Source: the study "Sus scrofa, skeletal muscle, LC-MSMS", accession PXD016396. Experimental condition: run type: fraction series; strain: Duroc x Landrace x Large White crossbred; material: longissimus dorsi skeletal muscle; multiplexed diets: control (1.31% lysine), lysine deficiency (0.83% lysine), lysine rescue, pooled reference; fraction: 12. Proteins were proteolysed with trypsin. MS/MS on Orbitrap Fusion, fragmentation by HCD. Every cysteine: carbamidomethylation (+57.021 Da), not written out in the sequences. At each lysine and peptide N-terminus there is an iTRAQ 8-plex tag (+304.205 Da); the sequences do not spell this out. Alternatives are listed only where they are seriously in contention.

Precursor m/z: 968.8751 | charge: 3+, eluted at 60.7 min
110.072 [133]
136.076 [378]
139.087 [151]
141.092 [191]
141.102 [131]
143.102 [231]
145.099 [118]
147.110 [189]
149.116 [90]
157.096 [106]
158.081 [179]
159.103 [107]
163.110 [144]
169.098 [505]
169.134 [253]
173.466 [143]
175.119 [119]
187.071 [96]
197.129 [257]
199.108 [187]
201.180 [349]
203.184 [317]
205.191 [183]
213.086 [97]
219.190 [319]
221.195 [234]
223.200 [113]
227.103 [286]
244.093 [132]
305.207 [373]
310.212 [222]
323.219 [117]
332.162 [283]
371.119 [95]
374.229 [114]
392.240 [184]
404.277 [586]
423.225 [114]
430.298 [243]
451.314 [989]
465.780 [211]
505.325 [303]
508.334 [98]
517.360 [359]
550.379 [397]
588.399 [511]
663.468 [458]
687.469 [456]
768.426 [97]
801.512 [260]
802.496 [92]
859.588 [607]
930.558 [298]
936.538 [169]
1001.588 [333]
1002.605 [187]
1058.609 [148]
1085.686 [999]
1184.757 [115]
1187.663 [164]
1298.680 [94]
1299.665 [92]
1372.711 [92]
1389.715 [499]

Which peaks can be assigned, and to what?
y1 +K 451.314; y2 +V 550.379; y3 +L 663.468; y5 +PV 859.588; y5(2+) 430.298; y7 +PE 1085.686; y8 +V 1184.757; b1 +V 404.277; b2 +L 517.360; b3 +A 588.399; b4 +V 687.469; b5 +N 801.512; b6 +E 930.558; b7 +A 1001.588; b8 +G 1058.609; b9 +E 1187.663; b11 +SD 1389.715; int PA-CO 141.102; int PA 169.098; int VP-CO 169.134; int GE 187.071; int VP 197.129; int PE-CO 199.108; int DP 213.086; int PE 227.103; int NE 244.093; int PVL 310.212; int PAY 332.162; int VPEP 423.225; imm. Y 136.076

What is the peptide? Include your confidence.
* VLAVNEAGESDPAYVPEPVLVK - confident

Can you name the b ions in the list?
b1, b2, b3, b4, b5, b6, b7, b8, b9 and b11.

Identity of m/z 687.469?
The annotation at m/z 687.469 is b4, which stands for the first 4 residues (VLAV), charge 1+.

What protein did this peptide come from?
Titin (A0A480SN35), residues 11964 to 11985; it is shared, with other genes numbering 19.